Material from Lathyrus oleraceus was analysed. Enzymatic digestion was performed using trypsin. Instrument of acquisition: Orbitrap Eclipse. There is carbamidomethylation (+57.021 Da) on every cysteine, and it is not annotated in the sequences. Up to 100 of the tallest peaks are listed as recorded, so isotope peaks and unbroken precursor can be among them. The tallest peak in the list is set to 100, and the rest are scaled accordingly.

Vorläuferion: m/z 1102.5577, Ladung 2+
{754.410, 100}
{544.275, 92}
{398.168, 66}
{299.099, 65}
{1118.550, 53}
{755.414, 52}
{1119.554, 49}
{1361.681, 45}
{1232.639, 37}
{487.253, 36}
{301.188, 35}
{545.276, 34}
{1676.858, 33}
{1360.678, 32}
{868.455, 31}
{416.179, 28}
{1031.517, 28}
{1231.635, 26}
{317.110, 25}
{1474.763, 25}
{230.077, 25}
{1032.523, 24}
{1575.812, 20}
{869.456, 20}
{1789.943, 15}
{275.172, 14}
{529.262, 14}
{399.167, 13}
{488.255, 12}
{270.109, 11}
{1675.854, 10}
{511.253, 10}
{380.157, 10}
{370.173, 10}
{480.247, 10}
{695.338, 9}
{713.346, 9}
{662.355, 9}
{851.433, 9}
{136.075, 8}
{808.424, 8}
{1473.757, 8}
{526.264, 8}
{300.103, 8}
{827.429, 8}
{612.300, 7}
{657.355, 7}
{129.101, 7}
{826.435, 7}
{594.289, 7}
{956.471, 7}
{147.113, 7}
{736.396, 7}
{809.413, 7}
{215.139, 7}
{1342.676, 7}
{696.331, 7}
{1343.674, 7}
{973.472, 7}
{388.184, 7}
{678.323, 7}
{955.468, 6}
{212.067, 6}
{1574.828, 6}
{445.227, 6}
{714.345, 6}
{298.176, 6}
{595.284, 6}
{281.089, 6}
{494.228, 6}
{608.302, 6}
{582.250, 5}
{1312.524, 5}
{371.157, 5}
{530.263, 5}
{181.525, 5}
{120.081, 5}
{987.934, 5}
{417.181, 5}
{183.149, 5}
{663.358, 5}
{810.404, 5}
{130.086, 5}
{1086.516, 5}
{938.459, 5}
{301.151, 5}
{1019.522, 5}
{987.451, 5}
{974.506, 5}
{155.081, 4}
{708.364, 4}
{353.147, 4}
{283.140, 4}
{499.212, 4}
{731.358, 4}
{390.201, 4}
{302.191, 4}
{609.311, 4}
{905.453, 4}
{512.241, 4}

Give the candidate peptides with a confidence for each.
DNSVITTLELSYNPIGPDGAK
ID confidence: very strong

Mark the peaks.
129.10: y1-H2O; 130.09: y1-NH3; 136.08: immonium Y; 147.11: y1; 155.08: internal GP; 212.07: b2-H2O; 215.14: internal IT; 230.08: b2; 270.11: internal GPD; 275.17: y3; 283.14: internal NSV-H2O; 299.10: b3-H2O; 300.10: b3-H2O M+1; 301.15: internal NSV; 317.11: b3; 388.18: a4; 390.20: y4; 398.17: b4-H2O; 399.17: b4-H2O M+1; 416.18: b4; 417.18: b4 M+1; 445.23: internal TTLE; 480.25: internal PIGPD; 487.25: y5; 488.26: internal YNPI; 511.25: b5-H2O; 512.24: b5-NH3; 526.26: y6-H2O; 529.26: b5; 530.26: b5 M+1; 544.28: y6; 545.28: y6 M+1; 612.30: b6-H2O; 657.36: y7; 713.35: b7-H2O; 714.35: b7-H2O M+1; 731.36: b7; 736.40: y8-H2O; 754.41: y8; 755.41: y8 M+1; 826.44: b8-H2O; 851.43: y9-NH3; 868.46: y9; 869.46: y9 M+1; 955.47: b9-H2O; 956.47: b9-H2O M+1; 1031.52: y10; 1032.52: y10 M+1; 1118.55: y11; 1119.55: y11 M+1; 1231.64: y12; 1232.64: y12 M+1; 1342.68: y13-H2O; 1343.67: y13-H2O M+1; 1360.68: y13; 1361.68: y13 M+1; 1473.76: y14; 1675.85: y16

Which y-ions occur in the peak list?
y1, y3, y4, y5, y6, y7, y8, y9, y10, y11, y12, y13, y14 and y16.

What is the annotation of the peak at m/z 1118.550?
The peak at m/z 1118.550 is y11: the last 11 residues (SYNPIGPDGAK), charge 1+.